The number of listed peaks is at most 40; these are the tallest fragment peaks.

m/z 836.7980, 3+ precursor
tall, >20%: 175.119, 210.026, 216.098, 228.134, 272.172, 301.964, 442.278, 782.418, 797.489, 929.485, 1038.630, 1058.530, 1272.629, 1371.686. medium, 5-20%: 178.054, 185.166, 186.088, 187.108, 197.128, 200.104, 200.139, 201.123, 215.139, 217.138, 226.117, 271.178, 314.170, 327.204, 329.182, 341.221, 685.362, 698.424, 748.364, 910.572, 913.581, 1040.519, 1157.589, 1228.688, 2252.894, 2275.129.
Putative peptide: ATGKIVQVIGAVVDVEFPQDAVPR (0.99)
Modified residues: none; Error: -1.0 ppm; Matched intensity: 63%; Cleavages seen: 14 of 23; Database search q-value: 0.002; Stretches of unproven order: A1-Q7, G10-A11, Q19-D20, A21-V22
Fragment assignments: 175.12 = y1, 272.17 = y2, 442.28 = y4, 685.36 = y6, 782.42 = y7, 929.49 = y8, 1058.53 = y9, 1157.59 = y10, 1272.63 = y11, 1371.69 = y12, 698.42 = b7, 797.49 = b8, 910.57 = b9, 1038.63 = b11, 1040.52 = y9-H2O, 197.13 = internal VP, 200.14 = internal VQ-CO, 226.12 = internal PQ, 228.13 = internal VQ, 314.17 = internal VVD, 327.20 = internal VQV, 341.22 = internal IVQ

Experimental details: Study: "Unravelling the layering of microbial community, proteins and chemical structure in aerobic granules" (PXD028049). Sample conditions: organism: microbial community (aerobic granular sludge); extract: cation exchange resin layer extraction, protein. Digest: trypsin. The instrument in this experiment was Q Exactive HF.